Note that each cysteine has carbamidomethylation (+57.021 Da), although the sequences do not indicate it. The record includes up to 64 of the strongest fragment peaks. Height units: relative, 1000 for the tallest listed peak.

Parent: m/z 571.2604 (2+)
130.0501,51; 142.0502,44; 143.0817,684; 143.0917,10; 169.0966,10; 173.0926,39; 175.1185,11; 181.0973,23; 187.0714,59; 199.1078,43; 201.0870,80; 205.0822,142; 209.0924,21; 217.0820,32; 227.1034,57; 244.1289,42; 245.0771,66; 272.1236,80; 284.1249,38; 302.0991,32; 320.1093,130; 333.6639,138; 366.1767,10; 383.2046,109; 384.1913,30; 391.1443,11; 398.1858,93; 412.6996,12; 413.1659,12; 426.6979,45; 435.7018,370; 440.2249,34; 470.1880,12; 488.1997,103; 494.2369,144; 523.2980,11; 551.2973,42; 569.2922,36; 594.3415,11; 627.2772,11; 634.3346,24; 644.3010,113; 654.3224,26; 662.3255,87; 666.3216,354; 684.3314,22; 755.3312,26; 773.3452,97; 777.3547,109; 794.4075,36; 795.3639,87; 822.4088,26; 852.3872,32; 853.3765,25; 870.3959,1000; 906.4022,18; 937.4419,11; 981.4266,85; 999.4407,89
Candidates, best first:
- AAEPERPADEG (99%)
Modifications: none | Molecular formula: C46H72N14O20 | Share of listed intensity explained: 81% | Protein match: Filensin (BFSP1, Q12934) | Species: Homo sapiens | Precursor neutral mass: 1140.506 Da
Marked peaks: b2 = 143.0817; int. PA = 169.0966; int. AE-CO = 173.0926; y2-H2O = 187.0714; int. EP-CO = 199.1078; int. AE = 201.0870; y2 = 205.0822; int. EP-H2O = 209.0924; int. DE-CO = 217.0820; int. EP = 227.1034; a3 = 244.1289; int. DE = 245.0771; b3 = 272.1236; int. PAD = 284.1249; y3-H2O = 302.0991; y3 = 320.1093; int. PER = 383.2046; y4 = 391.1443; int. PADE = 413.1659; y8-H2O++ = 426.6979; y8++ = 435.7018; int. RPAD = 440.2249; y5-H2O = 470.1880; y5 = 488.1997; int. PERPA = 551.2973; y6-NH3 = 627.2772; y6 = 644.3010; b6 = 654.3224; int. PERPAD = 666.3216; y7-H2O = 755.3312; y7 = 773.3452; b8 = 822.4088; y8-H2O = 852.3872; y8-NH3 = 853.3765; y8 = 870.3959; b9 = 937.4419; y9-H2O = 981.4266; y9 = 999.4407

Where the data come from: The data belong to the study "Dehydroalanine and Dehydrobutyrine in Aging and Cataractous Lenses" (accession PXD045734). Species: Homo sapiens. The sample: material: lens fiber cells; extract: urea-insoluble fraction; lens region: outer nucleus. The proteins had been digested by trypsin. Instrument = Q Exactive; fragmentation = HCD.